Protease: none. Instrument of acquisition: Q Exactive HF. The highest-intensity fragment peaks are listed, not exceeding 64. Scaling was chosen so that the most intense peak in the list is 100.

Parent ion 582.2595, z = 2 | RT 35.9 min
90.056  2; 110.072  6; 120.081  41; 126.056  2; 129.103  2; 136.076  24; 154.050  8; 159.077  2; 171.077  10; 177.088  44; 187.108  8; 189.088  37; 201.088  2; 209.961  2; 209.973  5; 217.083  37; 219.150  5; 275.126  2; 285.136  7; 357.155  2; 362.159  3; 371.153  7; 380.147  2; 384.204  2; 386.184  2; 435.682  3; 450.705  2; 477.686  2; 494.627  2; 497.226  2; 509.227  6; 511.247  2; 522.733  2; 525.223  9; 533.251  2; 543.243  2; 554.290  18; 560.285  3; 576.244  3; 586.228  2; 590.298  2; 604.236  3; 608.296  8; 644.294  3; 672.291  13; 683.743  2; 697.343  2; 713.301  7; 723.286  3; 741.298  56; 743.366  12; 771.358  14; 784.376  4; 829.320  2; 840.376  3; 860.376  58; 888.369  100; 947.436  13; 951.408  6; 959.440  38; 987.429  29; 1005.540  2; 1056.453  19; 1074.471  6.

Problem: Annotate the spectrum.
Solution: 888.369 = b7; 860.376 = a7; 741.298 = b6; 177.088 = y2; 120.081 = immonium F; 959.440 = a8; 217.083 = b2; 189.088 = a2; 987.429 = b8; 136.076 = immonium Y; 1056.453 = b9-H2O; 947.436 = y8; 525.223 = int. YSHH; 187.108 = int. VS; 713.301 = a6; 285.136 = int. HF; 371.153 = b6 2+; 1074.471 = b9; 110.072 = immonium H; 509.227 = int. SHHF; 784.376 = y7; 560.285 = y5; 604.236 = b5; 576.244 = a5; 435.682 = b7-H2O 2+; 362.159 = int. SHH; 723.286 = b6-H2O; 586.228 = b5-H2O; 159.077 = y2-H2O; 275.126 = int. HH; 697.343 = y6; 90.056 = y1; 380.147 = b3; 384.204 = int. HFV

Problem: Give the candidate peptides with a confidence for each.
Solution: SEYSHHFVSA, probability 0.99

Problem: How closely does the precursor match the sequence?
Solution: Error +0.1 ppm vs. calculated m/z 582.2594.

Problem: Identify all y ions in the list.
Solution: y1, y2, y5, y6, y7 and y8.